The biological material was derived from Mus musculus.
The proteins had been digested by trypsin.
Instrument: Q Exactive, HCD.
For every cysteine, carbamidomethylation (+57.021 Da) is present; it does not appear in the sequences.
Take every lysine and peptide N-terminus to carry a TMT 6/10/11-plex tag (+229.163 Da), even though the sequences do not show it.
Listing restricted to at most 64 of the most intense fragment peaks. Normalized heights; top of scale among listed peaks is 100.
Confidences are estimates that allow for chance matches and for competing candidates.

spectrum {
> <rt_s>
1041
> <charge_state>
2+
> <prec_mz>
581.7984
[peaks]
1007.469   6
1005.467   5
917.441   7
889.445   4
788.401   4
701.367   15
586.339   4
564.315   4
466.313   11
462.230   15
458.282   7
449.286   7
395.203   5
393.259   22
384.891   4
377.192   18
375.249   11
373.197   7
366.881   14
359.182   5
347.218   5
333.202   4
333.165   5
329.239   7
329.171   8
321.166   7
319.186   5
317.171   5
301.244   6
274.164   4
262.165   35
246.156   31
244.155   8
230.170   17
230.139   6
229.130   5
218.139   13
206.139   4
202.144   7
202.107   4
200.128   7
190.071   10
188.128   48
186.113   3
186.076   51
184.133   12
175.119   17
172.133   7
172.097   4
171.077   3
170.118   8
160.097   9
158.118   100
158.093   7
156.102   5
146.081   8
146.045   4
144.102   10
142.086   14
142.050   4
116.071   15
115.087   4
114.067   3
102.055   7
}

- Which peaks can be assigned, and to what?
  * 102.055 = imm(E)
* 158.093 = y1-NH3+
* 175.119 = y1+
* 229.130 = y2-NH3+
* 230.170 = tag ion
* 246.156 = y2+
* 301.244 = a1+
* 329.239 = b1+
* 458.282 = b2+
* 462.230 = y4+
* 586.339 = b3+
* 701.367 = b4+
* 788.401 = b5+
* 889.445 = a6+
* 917.441 = b6+

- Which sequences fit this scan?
  #1 VEQDSEAR (99%)

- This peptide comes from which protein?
  Serine beta-lactamase-like protein LACTB, mitochondrial (Lactb, Q9EP89), residues 271 to 278.

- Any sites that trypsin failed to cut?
  No.

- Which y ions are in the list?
  y1, y2 and y4.

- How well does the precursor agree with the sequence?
  The deviation from the calculated m/z of 581.7987 is -0.5 ppm.